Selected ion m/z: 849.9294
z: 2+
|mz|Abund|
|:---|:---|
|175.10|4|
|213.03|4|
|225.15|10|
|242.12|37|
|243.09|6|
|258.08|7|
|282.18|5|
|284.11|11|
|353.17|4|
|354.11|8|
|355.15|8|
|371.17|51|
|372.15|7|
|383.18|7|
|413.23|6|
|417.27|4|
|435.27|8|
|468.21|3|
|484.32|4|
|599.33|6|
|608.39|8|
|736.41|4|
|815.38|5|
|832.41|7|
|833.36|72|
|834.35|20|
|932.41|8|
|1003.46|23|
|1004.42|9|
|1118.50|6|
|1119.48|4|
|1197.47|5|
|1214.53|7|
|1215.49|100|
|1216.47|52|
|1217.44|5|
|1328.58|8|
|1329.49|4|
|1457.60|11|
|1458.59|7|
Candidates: {"LQELPDAVPHGEMPR[Label:13C(6)15N(4)]": "99%"}
PTMs: a heavy SILAC label on R15
Share of listed intensity explained: 86%
Protein match: DNA replication licensing factor MCM5 (MCM5, P33992)
Taxon: Homo sapiens
Residues the ladder does not order: L1-Q2, G11-E12, P14-R15
Labelled peaks: 225.15 (b2-17); 242.12 (b2); 282.18 (y2); 353.17 (b3-18); 354.11 (b3-17); 371.17 (b3); 372.15 (b3 13C); 413.23 (y3); 417.27 (y7^2); 484.32 (b4); 599.33 (y5); 608.39 (y11^2); 736.41 (y6); 815.38 (y7-18); 833.36 (y7); 834.35 (y7 13C); 932.41 (y8); 1003.46 (y9); 1004.42 (y9 13C); 1118.50 (y10); 1119.48 (y10 13C); 1197.47 (y11-18); 1215.49 (y11); 1216.47 (y11 13C); 1328.58 (y12); 1329.49 (y12 13C); 1457.60 (y13); 1458.59 (y13 13C)

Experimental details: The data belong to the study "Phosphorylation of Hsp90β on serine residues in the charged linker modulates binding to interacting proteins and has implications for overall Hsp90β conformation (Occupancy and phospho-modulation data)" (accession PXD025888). The sample material stems from Homo sapiens. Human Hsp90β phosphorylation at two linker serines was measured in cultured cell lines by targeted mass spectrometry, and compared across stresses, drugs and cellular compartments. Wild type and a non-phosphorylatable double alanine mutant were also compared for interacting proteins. The instrument in this experiment was Orbitrap Fusion. Fragment m/z values are accurate only to about 0.5.